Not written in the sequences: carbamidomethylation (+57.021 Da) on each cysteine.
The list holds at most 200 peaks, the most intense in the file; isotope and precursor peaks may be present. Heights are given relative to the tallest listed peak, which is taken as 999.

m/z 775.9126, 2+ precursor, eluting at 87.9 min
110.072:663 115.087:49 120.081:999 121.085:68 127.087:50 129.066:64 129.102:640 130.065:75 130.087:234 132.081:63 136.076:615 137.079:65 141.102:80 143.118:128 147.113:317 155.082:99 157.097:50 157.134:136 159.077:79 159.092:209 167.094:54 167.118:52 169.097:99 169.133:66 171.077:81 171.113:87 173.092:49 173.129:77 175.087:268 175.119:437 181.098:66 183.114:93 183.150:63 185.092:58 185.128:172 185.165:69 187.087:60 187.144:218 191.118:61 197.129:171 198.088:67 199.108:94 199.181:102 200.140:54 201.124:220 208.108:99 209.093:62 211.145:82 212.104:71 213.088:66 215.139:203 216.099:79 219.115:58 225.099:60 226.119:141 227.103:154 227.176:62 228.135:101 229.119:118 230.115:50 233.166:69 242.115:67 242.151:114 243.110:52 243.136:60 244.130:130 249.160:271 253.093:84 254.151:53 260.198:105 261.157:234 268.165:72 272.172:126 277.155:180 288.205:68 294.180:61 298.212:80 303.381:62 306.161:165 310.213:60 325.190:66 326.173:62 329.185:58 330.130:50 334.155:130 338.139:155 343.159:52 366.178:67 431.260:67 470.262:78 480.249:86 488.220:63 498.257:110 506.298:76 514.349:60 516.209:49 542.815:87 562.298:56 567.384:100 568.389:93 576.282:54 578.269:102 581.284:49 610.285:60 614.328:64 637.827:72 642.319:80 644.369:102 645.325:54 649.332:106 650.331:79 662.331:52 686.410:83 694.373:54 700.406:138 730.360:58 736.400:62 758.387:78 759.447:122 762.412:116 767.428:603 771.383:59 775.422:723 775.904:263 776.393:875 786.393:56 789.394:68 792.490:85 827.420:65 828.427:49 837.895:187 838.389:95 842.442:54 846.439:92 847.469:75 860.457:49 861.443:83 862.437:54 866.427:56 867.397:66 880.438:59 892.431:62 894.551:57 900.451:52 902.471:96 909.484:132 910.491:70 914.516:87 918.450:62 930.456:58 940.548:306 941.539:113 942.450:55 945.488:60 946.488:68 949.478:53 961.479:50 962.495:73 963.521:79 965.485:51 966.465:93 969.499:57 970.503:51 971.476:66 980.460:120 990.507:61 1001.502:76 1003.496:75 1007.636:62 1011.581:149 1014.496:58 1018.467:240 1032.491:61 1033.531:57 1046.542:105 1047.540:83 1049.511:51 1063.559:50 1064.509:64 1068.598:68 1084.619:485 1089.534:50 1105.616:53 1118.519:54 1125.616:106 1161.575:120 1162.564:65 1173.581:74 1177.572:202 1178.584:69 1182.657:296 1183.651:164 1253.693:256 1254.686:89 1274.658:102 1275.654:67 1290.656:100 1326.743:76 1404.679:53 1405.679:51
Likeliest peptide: YLLDHFLSMGINK
Est. probability: 0.99
PTMs: none | Mass error: +9.3 ppm | Matched intensity: 29% | Bonds covered: 12 of 12 | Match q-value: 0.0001 | From protein: Kinesin-like protein KIF21A (KIF21A, Q7Z4S6) | Organism: Homo sapiens | Measured neutral mass: 1549.811 Da | Order not shown by the fragments: none
Ion assignments:
| m/z | ion |
|---|---|
| 120.081 | immonium F |
| 110.072 | immonium H |
| 129.102 | y1-18 |
| 136.076 | immonium Y |
| 147.113 | y1 |
| 249.160 | a2 |
| 775.904 | parent(2+) |
| 261.157 | y2 |
| 130.087 | y1-17 |
| 1177.572 | b10 |
| 277.155 | b2 |
| 909.484 | y8 |
| 244.130 | y2-17 |
| 1161.575 | y10 |
| 762.412 | y7 |
| 649.332 | y6 |
| 1046.542 | y9 |
| 1274.658 | y11 |
| 1290.656 | b11 |
| 902.471 | b7 |
| 1047.540 | y9 isotope |
| 642.319 | b5 |
| 650.331 | y6 isotope |
| 637.827 | y11(2+) |
| 910.491 | y8 isotope |
| 1178.584 | b10 isotope |
| 121.085 | immonium F isotope |
| 789.394 | b6 |
| 366.178 | internal LDH |
| 431.260 | y4 |
| 1275.654 | y11 isotope |
| 137.079 | immonium Y isotope |
| 614.328 | a5 |
| 771.383 | b6-18 |
| 562.298 | y5 |
| 694.373 | y12(2+) |
| 1404.679 | b12 |
| 1405.679 | b12 isotope |
| 581.284 | y10(2+) |

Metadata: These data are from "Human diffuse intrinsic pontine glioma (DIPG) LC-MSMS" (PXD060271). Material from Homo sapiens was analysed. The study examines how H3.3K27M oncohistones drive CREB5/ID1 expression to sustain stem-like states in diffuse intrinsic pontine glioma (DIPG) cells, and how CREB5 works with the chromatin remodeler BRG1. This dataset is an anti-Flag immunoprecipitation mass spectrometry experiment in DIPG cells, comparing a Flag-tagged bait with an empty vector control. Sample details: material: cells; extract: anti-Flag immunoprecipitation. The digest was prepared with trypsin. Instrument: Q Exactive HF, HCD.